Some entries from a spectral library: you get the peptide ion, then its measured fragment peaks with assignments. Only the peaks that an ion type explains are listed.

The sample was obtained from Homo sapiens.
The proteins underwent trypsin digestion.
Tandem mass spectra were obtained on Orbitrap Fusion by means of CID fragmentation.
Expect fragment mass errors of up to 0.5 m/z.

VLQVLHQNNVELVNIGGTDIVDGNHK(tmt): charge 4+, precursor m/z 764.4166
376.23 7 y1
573.43 13 b10^2+
637.94 18 b11^2+
642.94 36 y10^2+
662.36 11 a6 or y11-H2O^2+
671.34 100 y11^2+
694.46 30 b12^2+
728.01 18 y12^2+
743.99 39 b13^2+
775.96 12 y13-H2O^2+
785.00 52 y13^2+
800.99 20 b14^2+
834.58 18 y14^2+
857.54 89 b15^2+
886.07 20 b16^2+
891.11 6 y15^2+
955.54 13 y16^2+
Match confidence: high

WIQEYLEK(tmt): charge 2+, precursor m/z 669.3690
272.17 19 a2
300.12 12 b2
376.31 67 y1
411.12 3 b3-NH3
428.22 17 b3
505.30 100 y2
506.27 4 y2 13C
519.75 46 y6^2+
540.25 4 b4-NH3
557.24 26 b4
576.34 4 y7^2+
618.36 81 y3
619.21 5 y3 13C
660.57 48 precursor-H2O^2+
692.27 9 a5
703.19 13 b5-NH3
704.22 4 b5-NH3 13C
720.38 41 b5
781.45 47 y4
816.38 5 b6-NH3
833.39 57 b6
834.41 5 b6 13C
910.50 41 y5
911.47 3 y5 13C
944.42 4 b7-H2O
962.42 33 b7
963.28 5 b7 13C
1021.60 5 y6-NH3
1038.55 44 y6
Match confidence: high